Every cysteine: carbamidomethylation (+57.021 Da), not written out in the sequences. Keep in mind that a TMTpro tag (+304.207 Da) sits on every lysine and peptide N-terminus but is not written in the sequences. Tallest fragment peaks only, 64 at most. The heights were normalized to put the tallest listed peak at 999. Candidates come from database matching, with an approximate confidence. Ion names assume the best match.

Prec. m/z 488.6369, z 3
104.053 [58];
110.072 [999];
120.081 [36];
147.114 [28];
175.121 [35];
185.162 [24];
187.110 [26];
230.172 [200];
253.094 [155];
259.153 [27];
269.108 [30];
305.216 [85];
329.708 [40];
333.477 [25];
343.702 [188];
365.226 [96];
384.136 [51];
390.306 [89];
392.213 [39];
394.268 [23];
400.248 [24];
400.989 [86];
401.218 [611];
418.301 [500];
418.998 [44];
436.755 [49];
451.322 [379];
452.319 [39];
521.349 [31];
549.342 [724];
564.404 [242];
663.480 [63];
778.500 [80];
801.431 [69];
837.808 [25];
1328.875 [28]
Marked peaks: 451.322 [y1 +K], 564.404 [y2 +I], 663.480 [y3 +V], 778.500 [y4 +D], 418.301 [b1 +I], 549.342 [b2 +M], 343.702 [b3 2+ +H], 801.431 [b4 +D], 401.218 [b4 2+], 392.213 [b4-H2O 2+], 390.306 [a1], 521.349 [a2], 253.094 [int(HD)], 269.108 [int(MH)], 384.136 [int(MHD)], 104.053 [imm. M], 110.072 [imm. H], 305.216 [tag ion]
Call: IMHDVIK
Match confidence: confident, 99%
Modified residues: only the fixed ones
Calculated monoisotopic mass: 1462.8827 Da
Precursor mass error: +4.2 ppm
Protein: Syntaxin-binding protein 1 (Stxbp1, O08599)
Location: 14-20
Organism: Mus musculus

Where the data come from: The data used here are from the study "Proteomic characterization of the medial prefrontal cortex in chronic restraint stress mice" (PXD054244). Species: Mus musculus. For digestion, trypsin was used. Run on Orbitrap Fusion Lumos.